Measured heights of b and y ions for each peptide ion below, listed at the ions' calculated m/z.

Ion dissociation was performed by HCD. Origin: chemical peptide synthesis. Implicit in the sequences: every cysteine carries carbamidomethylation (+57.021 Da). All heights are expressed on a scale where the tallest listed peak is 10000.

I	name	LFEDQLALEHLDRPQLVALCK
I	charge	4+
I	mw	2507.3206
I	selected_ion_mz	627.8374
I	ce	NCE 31
m/e  Rel. Int.  annotation
750.063  10000  y19+++
881.985  5337  y15++
799.086  4700  y20+++
707.049  4197  y18+++
261.160  3918  b2
846.467  3809  y14++
725.403  2964  y12++
789.925  2878  y13++
938.527  2460  y16++
307.143  1533  y2
588.326  1530  y15+++
626.021  1213  y16+++
668.707  1202  y17+++
656.874  1146  y11++
600.332  1072  y10++
1060.070  978  y18++
147.113  848  y1
483.938  549  y12+++
542.818  511  y9++
633.288  487  b5
491.265  466  y4
1002.557  435  y17++
564.647  392  y14+++
390.202  341  b3
420.228  320  y3
928.528  271  y8
1045.057  232  b18++
526.952  224  y13+++
590.333  183  y5
505.229  183  b4
1124.591  171  y19++
1084.630  156  y9
817.409  135  b7
788.079  116  b20+++
464.768  105  y8++

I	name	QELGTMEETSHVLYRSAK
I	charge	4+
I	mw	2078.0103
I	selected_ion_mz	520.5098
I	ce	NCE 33
m/e  Rel. Int.  annotation
710.365  10000  y12++
645.844  5791  y11++
775.885  3914  y13++
581.322  3586  y10++
737.430  2430  y6
147.113  1892  y1
530.799  1877  y9++
836.499  1592  y7
854.920  1399  y15++
487.283  1392  y8++
624.346  1071  y5
517.593  1069  y13+++
258.108  998  b2
529.262  903  b5
570.282  638  y15+++
826.409  595  y14++
325.191  483  y8+++
461.283  436  y4
418.753  372  y7++
371.193  352  b3
428.214  276  b4
973.558  275  y8
551.275  248  y14+++
369.219  243  y6++
387.884  232  y10+++
660.302  229  b6
305.182  222  y3
218.150  199  y2
1161.637  180  y10
430.898  151  y11+++
1060.590  146  y9
644.976  146  b17+++

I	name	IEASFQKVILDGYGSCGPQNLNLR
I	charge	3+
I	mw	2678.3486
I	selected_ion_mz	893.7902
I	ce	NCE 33
m/e  Rel. Int.  annotation
911.506  10000  y8
854.484  7026  y7
243.134  6484  b2
1215.590  4976  y11
1071.536  4294  y9
903.493  3794  b8
402.246  3462  y3
629.373  3215  y5
175.119  2886  y1
1016.578  2830  b9
427.746  2803  y7++
515.330  2428  y4
1158.568  2035  y10
288.203  1976  y2
536.272  1917  y9++
1435.675  1326  y13
1378.653  1307  y12
1550.702  1260  y14
757.432  1232  y6
314.171  1042  b3
804.425  990  b7
884.932  980  b16++
456.257  928  y8++
676.330  861  b6

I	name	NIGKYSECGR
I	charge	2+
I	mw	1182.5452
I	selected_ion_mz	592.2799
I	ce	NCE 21
m/e  Rel. Int.  annotation
478.716  10000  y8++
956.425  8784  y8
771.309  8354  y6
228.134  4587  b2
608.246  2715  y5
535.258  2676  y9++
392.171  742  y3
413.251  720  b4
792.389  643  b7
285.156  600  b3
521.214  494  y4

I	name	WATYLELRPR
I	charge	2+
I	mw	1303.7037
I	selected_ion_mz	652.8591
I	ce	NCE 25
m/e  Rel. Int.  annotation
541.357  10000  y4
524.301  6709  y8++
272.172  4634  y2
258.124  4600  b2
1033.547  4451  b8
764.361  3699  b6
783.484  3044  y6
359.171  2942  b3
559.819  2642  y9++
670.399  2568  y5
1047.595  2324  y8
175.119  2188  y1
946.547  1823  y7
473.777  1813  y7++
1130.599  959  b9
428.273  927  y3
1118.632  799  y9

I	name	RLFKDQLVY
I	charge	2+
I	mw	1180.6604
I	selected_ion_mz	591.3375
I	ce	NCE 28
m/e  Rel. Int.  annotation
500.801  10000  b8++
451.266  4172  b7++
901.525  2725  b7
417.261  2708  b3
660.383  1843  b5
281.150  1741  y2
788.441  1730  b6
545.356  1429  b4
182.081  1103  y1
330.695  736  b5++
394.724  718  b6++
270.192  630  b2
1000.594  522  b8
765.414  145  y6
522.292  123  y4
394.234  100  y3

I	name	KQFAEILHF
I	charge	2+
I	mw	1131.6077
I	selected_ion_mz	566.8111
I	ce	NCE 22
m/e  Rel. Int.  annotation
484.272  10000  b8++
876.461  5010  y7
1004.520  4294  y8
830.477  4260  b7
303.145  3640  y2
166.086  2856  y1
729.393  1365  y6
502.764  1156  y8++
604.309  734  b5
717.393  724  b6
529.313  707  y4
416.229  640  y3
404.229  563  b3
257.161  548  b2
658.356  309  y5

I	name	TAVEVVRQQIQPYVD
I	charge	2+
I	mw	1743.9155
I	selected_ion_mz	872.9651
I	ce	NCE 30
m/e  Rel. Int.  annotation
1252.701  10000  b11
493.229  4587  y4
1124.642  2900  b10
506.283  1313  b9++
1011.558  1225  b9
500.271  1149  b5
173.092  959  b2
562.825  836  b10++
401.203  735  b4
626.854  674  b11++
272.160  556  b3
396.177  551  y3

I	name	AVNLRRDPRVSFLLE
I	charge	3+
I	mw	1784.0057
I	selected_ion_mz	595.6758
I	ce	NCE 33
m/e  Rel. Int.  annotation
413.238  10000  b7++
148.060  1925  y1
762.942  1421  b13++
960.551  1417  y8
261.145  1130  y2
706.399  725  b12++
819.484  413  b14++
825.469  364  b7
355.725  230  b6++
707.397  172  y6
554.341  166  b5
171.113  116  b2
539.815  69  b9++
589.349  51  b10++
632.865  50  b11++
807.957  49  y13++
710.442  45  b6
285.156  39  b3
374.229  19  y3
750.936  13  y12++
398.240  13  b4

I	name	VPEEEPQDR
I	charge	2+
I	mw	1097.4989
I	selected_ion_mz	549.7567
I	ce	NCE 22
m/e  Rel. Int.  annotation
500.223  10000  y8++
902.385  1154  y7
515.257  1046  y4
773.342  610  y6
197.128  585  b2
584.256  511  b5
644.300  341  y5
999.438  306  y8
175.119  292  y1
326.171  289  b3
924.395  287  b8
455.214  248  b4
451.696  138  y7++
258.132  123  y4++
290.146  51  y2

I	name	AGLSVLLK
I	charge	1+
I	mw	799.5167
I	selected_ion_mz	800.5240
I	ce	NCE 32
m/e  Rel. Int.  annotation
373.281  10000  y3
428.250  5640  b5
541.334  4226  b6
260.197  3826  y2
147.113  2930  y1
329.182  2800  b4
242.150  1874  b3
472.349  1396  y4
559.381  1208  y5
654.419  724  b7

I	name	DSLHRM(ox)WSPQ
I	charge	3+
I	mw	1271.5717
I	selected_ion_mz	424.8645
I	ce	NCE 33
m/e  Rel. Int.  annotation
515.232  10000  b8++
147.076  7441  y1
471.716  3384  b7++
378.677  2944  b6++
244.129  2629  y2
203.066  1586  b2
305.159  1133  b5++
453.209  864  b4
609.310  756  b5
756.346  617  b6
1029.457  287  b8
563.759  215  b9++
410.692  174  y6++
942.425  150  b7
316.150  122  b3